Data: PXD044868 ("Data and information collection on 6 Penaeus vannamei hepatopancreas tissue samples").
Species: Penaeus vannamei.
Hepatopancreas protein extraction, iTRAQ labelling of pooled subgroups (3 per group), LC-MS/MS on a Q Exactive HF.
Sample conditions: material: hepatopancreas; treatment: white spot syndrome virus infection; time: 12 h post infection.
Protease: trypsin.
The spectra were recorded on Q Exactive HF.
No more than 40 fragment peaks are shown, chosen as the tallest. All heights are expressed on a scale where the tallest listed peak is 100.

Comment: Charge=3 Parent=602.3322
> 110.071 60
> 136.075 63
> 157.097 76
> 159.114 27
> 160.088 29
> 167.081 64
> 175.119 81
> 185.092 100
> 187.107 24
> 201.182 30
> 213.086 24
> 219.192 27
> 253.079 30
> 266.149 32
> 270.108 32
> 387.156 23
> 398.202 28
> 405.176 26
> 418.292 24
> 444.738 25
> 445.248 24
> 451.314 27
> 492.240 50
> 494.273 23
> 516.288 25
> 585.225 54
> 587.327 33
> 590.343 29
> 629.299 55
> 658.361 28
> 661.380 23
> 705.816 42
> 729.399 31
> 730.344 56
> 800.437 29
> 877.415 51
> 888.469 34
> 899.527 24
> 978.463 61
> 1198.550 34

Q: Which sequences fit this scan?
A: [+304.2054]-DAVASASVAAAAAAQAR, almost certain, 99%

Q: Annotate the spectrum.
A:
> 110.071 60 [unknown]
> 136.075 63 [unknown]
> 157.097 76 [unknown]
> 159.114 27 [unknown]
> 160.088 29 [unknown]
> 167.081 64 [unknown]
> 175.119 81 [y(1)]
> 185.092 100 [unknown]
> 187.107 24 [unknown]
> 201.182 30 [unknown]
> 213.086 24 [unknown]
> 219.192 27 [unknown]
> 253.079 30 [unknown]
> 266.149 32 [unknown]
> 270.108 32 [unknown]
> 387.156 23 [unknown]
> 398.202 28 [unknown]
> 405.176 26 [unknown]
> 418.292 24 [unknown]
> 444.738 25 [unknown]
> 445.248 24 [y(4)]
> 451.314 27 [unknown]
> 492.240 50 [unknown]
> 494.273 23 [unknown]
> 516.288 25 [y(5)]
> 585.225 54 [unknown]
> 587.327 33 [y(6)]
> 590.343 29 [b(3)]
> 629.299 55 [unknown]
> 658.361 28 [y(7)]
> 661.380 23 [b(4)]
> 705.816 42 [unknown]
> 729.399 31 [y(8)]
> 730.344 56 [unknown]
> 800.437 29 [y(9)]
> 877.415 51 [unknown]
> 888.469 34 [b(7)-H2O]
> 899.527 24 [unknown]
> 978.463 61 [unknown]
> 1198.550 34 [unknown]

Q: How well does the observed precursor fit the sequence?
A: The calculated m/z is 602.3321, so the error is +0.1 ppm.

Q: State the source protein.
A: Putative vacuolar protein sorting-associated protein 13C (C7M84_012993, A0A3R7PJS0), residues 1129 to 1145.

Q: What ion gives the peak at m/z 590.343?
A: m/z 590.343, ion b(3), the first 3 residues (DAV), charge 1+.

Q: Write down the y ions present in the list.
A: y1, y4, y5, y6, y7, y8 and y9.